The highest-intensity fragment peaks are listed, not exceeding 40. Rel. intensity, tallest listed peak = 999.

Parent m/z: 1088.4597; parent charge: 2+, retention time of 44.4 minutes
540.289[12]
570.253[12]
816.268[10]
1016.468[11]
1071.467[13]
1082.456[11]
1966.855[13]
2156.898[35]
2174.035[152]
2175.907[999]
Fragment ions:
816.268,b7
2175.907,precursor
Likeliest peptide: HTGC[Propionamide]C[Propionamide]GDNDPIDVC[Propionamide]EIGSK (confidence 0.60); or anything else (confidence 0.40)
Observed mass: 2174.905 Da

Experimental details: The sample derives from Homo sapiens. Sample conditions: material: cerebral cortex; clinical group: Alzheimer disease; extract: sarkosyl-insoluble fraction. Proteolytic enzyme: trypsin. Run on timsTOF Pro.